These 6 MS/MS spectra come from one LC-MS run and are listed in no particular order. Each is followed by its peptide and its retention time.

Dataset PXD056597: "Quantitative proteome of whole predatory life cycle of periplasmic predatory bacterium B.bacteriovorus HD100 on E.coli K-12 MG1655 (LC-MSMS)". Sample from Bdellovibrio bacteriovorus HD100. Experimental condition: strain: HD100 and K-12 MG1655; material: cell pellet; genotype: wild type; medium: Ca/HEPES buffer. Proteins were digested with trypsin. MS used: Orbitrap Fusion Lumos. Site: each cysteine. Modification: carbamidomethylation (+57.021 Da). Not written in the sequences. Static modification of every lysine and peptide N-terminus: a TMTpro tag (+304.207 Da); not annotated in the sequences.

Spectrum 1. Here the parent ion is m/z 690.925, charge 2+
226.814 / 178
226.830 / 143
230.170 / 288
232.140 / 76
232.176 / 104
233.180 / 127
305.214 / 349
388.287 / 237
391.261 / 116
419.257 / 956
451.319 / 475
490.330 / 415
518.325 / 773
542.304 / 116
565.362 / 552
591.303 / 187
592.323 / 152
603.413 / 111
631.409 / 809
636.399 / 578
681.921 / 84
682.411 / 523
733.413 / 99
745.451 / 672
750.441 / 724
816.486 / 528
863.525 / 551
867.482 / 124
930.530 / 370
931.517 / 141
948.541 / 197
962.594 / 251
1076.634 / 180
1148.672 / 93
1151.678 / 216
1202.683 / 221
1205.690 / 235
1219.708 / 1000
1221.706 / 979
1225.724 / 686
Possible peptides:
- NVLNANK (confident, 99%)
Interpreted peaks:
m/z 305.214: cleaved tag
m/z 391.261: a1
m/z 419.257: b1
m/z 451.319: y1
m/z 490.330: a2
m/z 518.325: b2
m/z 565.362: y2
m/z 603.413: a3
m/z 631.409: b3
m/z 636.399: y3
m/z 681.921: prec-H2O++
m/z 682.411: prec-NH3++
m/z 733.413: y4-NH3
m/z 745.451: b4
m/z 750.441: y4
m/z 816.486: b5
m/z 863.525: y5
m/z 930.530: b6
m/z 962.594: y6
tR = 49.5 min

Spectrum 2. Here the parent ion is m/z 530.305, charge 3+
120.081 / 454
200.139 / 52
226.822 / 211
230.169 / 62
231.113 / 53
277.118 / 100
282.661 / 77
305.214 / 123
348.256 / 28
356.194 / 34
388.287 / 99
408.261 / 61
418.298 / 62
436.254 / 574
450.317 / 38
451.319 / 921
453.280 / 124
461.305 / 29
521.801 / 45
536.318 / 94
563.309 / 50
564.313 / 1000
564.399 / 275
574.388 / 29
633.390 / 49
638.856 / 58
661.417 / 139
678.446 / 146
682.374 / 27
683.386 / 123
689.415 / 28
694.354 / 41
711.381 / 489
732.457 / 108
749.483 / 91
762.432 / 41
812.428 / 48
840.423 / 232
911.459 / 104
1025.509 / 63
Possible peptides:
- MQFEANLK (confident, 99%)
Interpreted peaks:
m/z 120.081: immonium F
m/z 277.118: internal FE
m/z 305.214: cleaved tag
m/z 408.261: a1
m/z 436.254: b1
m/z 451.319: y1
m/z 536.318: a2
m/z 564.313: b2
m/z 564.399: y2
m/z 661.417: y3-NH3
m/z 678.446: y3
m/z 683.386: a3
m/z 694.354: b3-NH3
m/z 711.381: b3
m/z 732.457: y4-NH3
m/z 749.483: y4
m/z 812.428: a4
m/z 840.423: b4
m/z 911.459: b5
m/z 1025.509: b6
tR = 67.1 min

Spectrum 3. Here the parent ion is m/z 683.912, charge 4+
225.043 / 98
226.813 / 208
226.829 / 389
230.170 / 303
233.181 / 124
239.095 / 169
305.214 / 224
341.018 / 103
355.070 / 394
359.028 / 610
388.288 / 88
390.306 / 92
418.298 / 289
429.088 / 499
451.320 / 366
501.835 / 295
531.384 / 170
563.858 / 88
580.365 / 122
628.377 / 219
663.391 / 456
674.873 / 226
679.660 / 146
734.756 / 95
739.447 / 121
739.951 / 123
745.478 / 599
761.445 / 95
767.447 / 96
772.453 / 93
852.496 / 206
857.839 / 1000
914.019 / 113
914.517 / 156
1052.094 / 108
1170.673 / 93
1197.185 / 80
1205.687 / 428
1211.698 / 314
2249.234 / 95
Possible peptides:
- LLVDGKQDENKEK (confident, 99%)
Interpreted peaks:
m/z 305.214: cleaved tag
m/z 390.306: a1
m/z 418.298: b1
m/z 451.320: y1
m/z 531.384: b2
m/z 563.858: y4++
m/z 580.365: y2
m/z 628.377: y5++
m/z 663.391: y9+++
m/z 679.660: prec-NH3++++
m/z 734.756: y11+++
m/z 739.447: b8++
m/z 739.951: b8++ 13C
m/z 745.478: b4
m/z 761.445: b12+++
m/z 772.453: y12+++
m/z 1052.094: y10++
tR = 56.9 min

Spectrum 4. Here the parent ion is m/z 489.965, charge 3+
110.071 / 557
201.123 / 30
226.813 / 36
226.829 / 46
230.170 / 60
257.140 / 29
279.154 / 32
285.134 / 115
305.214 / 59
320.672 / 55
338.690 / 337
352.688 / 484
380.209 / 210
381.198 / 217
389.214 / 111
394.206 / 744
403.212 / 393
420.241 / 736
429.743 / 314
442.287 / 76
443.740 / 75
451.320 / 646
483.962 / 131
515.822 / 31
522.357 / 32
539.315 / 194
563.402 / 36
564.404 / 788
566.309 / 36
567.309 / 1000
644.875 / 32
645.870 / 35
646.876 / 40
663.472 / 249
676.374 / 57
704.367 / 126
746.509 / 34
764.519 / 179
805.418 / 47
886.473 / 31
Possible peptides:
- DFHTVIK (confident, 99%)
Interpreted peaks:
m/z 110.071: immonium H
m/z 201.123: internal TV
m/z 257.140: internal FH-CO
m/z 285.134: internal FH
m/z 305.214: cleaved tag
m/z 352.688: b3++
m/z 394.206: b4-H2O++
m/z 403.212: b4++
m/z 420.241: b1
m/z 442.287: y5-H2O++
m/z 443.740: b5-H2O++
m/z 451.320: y1
m/z 483.962: prec-H2O+++
m/z 515.822: y6-H2O++
m/z 539.315: a2
m/z 564.404: y2
m/z 567.309: b2
m/z 663.472: y3
m/z 676.374: a3
m/z 704.367: b3
m/z 746.509: y4-H2O
m/z 764.519: y4
m/z 805.418: b4
m/z 886.473: b5-H2O
tR = 56.0 min

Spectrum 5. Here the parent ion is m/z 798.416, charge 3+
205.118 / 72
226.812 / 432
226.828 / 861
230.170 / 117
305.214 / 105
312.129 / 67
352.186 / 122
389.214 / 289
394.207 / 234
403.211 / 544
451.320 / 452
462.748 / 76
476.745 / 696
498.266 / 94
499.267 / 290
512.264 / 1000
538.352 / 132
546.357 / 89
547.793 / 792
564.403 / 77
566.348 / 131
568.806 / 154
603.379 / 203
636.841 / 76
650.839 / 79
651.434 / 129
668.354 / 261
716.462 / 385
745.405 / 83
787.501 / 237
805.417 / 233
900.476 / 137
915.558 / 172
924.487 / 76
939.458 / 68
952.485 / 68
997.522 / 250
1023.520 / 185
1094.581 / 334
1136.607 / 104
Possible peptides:
- FESHFALYPPGGGYDK (confident, 99%)
Interpreted peaks:
m/z 305.214: cleaved tag
m/z 394.207: b4-H2O++
m/z 403.211: b4++
m/z 451.320: y1
m/z 476.745: b5++
m/z 499.267: y7++
m/z 512.264: b6++
m/z 547.793: y8++
m/z 566.348: y2
m/z 568.806: b7++
m/z 668.354: b3
m/z 805.417: b4
m/z 900.476: y6
m/z 924.487: a5
m/z 952.485: b5
m/z 997.522: y7
m/z 1023.520: b6
m/z 1094.581: y8
m/z 1136.607: b7
tR = 74.3 min

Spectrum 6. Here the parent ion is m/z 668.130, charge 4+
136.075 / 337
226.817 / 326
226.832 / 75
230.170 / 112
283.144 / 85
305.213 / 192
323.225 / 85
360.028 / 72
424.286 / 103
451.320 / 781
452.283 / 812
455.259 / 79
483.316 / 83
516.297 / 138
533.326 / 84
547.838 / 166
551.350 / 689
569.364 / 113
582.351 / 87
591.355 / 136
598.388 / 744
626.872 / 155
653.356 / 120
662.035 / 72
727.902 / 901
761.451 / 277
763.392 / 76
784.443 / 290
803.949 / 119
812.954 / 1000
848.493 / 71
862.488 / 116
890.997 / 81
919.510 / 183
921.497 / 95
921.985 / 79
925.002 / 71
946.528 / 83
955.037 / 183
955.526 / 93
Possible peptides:
- LDKESASDLGVGGAYFK (confident, 99%)
Interpreted peaks:
m/z 136.075: immonium Y
m/z 305.213: cleaved tag
m/z 451.320: y1
m/z 483.316: b3++
m/z 533.326: b2
m/z 547.838: b4++
m/z 582.351: b5-H2O++
m/z 591.355: b5++
m/z 598.388: y2
m/z 626.872: b6++
m/z 727.902: b8++
m/z 761.451: y3
m/z 784.443: b9++
m/z 803.949: b10-H2O++
m/z 812.954: b10++
m/z 862.488: b11++
m/z 890.997: b12++
m/z 919.510: b13++
m/z 946.528: y6
m/z 955.037: b14++
tR = 73.4 min